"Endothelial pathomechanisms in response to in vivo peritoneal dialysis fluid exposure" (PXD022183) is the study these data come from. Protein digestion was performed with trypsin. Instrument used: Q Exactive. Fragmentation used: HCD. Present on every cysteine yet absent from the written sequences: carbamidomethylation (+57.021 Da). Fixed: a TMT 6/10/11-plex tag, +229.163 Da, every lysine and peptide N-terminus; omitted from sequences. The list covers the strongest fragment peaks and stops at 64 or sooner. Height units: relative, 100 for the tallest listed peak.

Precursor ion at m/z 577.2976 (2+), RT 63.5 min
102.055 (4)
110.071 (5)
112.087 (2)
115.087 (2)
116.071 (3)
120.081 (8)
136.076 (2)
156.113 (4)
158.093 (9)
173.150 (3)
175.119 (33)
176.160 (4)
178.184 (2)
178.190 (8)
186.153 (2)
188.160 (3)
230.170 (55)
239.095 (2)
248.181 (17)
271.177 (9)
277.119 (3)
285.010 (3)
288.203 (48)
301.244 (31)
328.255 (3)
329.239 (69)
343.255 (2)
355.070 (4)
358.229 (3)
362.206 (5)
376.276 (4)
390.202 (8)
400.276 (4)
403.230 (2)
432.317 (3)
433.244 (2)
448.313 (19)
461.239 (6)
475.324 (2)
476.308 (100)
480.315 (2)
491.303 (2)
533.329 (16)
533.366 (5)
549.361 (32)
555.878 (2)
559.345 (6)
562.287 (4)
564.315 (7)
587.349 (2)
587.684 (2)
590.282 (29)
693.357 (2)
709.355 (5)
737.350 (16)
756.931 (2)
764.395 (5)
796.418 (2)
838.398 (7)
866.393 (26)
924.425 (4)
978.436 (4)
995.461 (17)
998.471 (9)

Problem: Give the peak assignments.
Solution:
mz,ion
102.055,imm E
112.087,imm R-NH3
120.081,imm F
158.093,y1-NH3
175.119,y1
230.170,tag ion
271.177,y2-NH3
288.203,y2
362.206,a1
390.202,b1
433.244,a2
461.239,b2
562.287,a3
564.315,y4
590.282,b3
693.357,y5
709.355,a4
737.350,b4
764.395,y6
838.398,a5
866.393,b5

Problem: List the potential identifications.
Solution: {"CAEFELR": 0.99}

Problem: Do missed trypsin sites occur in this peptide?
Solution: None present.

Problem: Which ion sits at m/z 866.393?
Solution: It is b5 at m/z 866.393: the first 5 residues (CAEFE), charge 1+.